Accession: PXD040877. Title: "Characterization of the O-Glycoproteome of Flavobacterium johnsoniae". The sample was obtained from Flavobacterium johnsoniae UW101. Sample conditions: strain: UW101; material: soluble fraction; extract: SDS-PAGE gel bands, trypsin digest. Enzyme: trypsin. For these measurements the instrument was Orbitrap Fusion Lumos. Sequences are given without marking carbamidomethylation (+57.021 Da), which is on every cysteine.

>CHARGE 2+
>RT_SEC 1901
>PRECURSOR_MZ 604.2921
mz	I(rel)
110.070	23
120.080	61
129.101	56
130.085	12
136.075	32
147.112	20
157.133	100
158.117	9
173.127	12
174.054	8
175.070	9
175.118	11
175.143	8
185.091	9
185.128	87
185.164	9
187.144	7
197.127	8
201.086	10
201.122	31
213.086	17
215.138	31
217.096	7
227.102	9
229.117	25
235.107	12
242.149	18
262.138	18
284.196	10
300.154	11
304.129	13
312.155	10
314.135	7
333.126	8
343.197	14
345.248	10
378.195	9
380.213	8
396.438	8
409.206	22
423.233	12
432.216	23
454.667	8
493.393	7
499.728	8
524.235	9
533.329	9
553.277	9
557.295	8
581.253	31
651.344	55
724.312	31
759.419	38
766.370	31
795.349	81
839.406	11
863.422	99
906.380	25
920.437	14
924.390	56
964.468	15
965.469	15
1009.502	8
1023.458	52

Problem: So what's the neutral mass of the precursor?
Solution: 1206.570 Da, the result of (m/z minus 1.00728) times 2.

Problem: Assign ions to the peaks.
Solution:
- y1 +K, 147.112
- y2 +D, 262.138
- y3 +F, 409.206
- y4 +D, 524.235
- y5 +G, 581.253
- y6 +E[Methyl], 724.312
- y7 +A, 795.349
- y8 +E, 924.390
- y9 +V, 1023.458
- b2 +AL, 185.128
- b3 +V, 284.196
- y1-H2O, 129.101
- y1-NH3, 130.085
- y8-H2O, 906.380
- a2, 157.133
- int(EA), 201.086
- int(VE-CO), 201.122
- int(VE), 229.117
- int(VEA), 300.154
- F immonium, 120.080

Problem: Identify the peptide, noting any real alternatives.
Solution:
#1 ALVEAE[Methyl]GDFDK, fairly confident

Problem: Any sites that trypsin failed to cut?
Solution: None were missed.

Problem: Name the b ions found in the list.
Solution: b2 and b3.

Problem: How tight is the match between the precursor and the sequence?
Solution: Calculated m/z 604.2957 implies an error of -5.9 ppm.

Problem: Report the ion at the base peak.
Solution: m/z 157.133 is due to a2, that is, the first 2 residues (AL), charge 1+, minus CO.